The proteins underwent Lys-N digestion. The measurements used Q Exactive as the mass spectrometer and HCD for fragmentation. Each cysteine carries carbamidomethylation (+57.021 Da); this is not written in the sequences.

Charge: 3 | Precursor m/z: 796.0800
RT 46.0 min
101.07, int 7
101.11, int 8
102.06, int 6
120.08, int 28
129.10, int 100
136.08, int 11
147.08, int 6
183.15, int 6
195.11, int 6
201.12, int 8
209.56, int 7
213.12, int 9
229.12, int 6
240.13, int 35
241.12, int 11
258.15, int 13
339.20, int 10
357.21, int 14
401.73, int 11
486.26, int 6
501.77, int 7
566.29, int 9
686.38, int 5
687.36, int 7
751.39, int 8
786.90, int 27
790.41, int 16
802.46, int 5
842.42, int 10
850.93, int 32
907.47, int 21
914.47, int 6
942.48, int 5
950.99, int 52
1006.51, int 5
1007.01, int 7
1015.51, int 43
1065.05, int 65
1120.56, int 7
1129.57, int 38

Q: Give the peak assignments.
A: imm(Q) 101.07, a1 101.11, imm(E) 102.06, internal-SL 201.12, internal-EV 229.12, b2-18 240.13, b2-17 241.12, b2 258.15, b3-18 339.20, b3 357.21, y7^2 401.73, b4 486.26, y9^2 501.77, y10^2 566.29, b6 686.38, y12^2 687.36, y13^2 751.39, y14^2 786.90, parent-17^3 790.41, y7 802.46, y15-17^2 842.42, y15^2 850.93, y16^2 907.47, y17-17^2 942.48, y17^2 950.99, y18-17^2 1007.01, y18^2 1015.51, y19^2 1065.05, y20-18^2 1120.56, y20^2 1129.57

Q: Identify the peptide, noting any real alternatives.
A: KEVESLQAQLEEAESRALRAE [99%]

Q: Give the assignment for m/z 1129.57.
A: For m/z 1129.57, the assignment is y20^2: the last 20 residues (EVESLQAQLEEAESRALRAE), charge 2+.

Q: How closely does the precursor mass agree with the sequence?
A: theoretical_mz=796.0785; error=+1.9 ppm.